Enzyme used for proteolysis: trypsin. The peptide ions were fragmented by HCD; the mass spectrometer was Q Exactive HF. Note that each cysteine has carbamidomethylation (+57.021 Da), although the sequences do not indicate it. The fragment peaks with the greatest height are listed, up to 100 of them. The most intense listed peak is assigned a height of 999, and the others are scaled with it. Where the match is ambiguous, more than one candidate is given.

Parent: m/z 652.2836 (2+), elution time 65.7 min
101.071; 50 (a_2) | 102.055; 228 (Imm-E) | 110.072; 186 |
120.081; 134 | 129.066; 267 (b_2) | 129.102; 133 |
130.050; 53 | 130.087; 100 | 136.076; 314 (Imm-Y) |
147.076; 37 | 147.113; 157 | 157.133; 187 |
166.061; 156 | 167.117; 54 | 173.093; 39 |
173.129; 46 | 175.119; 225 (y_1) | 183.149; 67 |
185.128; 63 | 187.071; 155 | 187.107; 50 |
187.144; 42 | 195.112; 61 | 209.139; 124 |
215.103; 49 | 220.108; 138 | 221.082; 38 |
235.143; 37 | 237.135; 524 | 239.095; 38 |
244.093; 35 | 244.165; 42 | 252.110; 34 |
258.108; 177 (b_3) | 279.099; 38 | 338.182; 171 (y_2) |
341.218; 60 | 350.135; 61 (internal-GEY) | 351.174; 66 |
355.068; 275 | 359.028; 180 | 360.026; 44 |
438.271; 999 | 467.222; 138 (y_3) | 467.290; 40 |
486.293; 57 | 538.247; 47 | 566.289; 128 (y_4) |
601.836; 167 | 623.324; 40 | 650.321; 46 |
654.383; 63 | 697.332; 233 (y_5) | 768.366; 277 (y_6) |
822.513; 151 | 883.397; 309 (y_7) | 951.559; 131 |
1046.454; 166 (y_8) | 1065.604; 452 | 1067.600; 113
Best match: AGEYDAMVEYR, very strong, 99%
Mods: none
Calculated monoisotopic mass: 1302.5551 Da
Error: -1.8 ppm
Matched intensity: 32%
Bonds covered: 9 of 10
Observed mass: 1302.553 Da